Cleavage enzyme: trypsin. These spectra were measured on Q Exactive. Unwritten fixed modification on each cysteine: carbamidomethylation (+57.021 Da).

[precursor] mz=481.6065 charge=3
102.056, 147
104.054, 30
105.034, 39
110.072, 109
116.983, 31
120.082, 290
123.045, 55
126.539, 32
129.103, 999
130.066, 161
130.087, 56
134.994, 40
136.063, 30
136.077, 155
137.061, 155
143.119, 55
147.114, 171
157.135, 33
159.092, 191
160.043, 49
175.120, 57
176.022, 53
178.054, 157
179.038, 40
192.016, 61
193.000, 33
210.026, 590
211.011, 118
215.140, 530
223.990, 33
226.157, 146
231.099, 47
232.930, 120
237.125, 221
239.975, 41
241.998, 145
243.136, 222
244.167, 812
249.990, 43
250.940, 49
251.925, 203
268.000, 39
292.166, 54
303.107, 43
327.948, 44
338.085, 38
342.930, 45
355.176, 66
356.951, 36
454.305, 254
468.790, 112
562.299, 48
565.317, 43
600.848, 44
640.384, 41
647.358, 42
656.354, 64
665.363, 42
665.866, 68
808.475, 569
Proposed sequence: LETYKPAWPLPK
Probability correct: 99%
Modifications: none
Chemical formula: C71H107N15O17
Calculated mass: 1441.7969 Da
Precursor error: +0.5 ppm
Matched intensity: 56%
Cleavages seen: 8 of 11
Measured neutral mass: 1441.798 Da
Residues the ladder does not order: T3-Y4, P6-A7, P9-L10
Fragment annotation: y1 147.114, y2 244.167, y4 454.305, y5 640.384, y7 808.475, y8^2+ 468.790, y10^2+ 600.848, y11^2+ 665.363, b2 243.136, y1-H2O 129.103, y1-NH3 130.087, y2-H2O 226.157, a2 215.140, internal-PAW 355.176, internal-PAWPL 565.317, immonium E 102.056, immonium Y 136.077, immonium W 159.092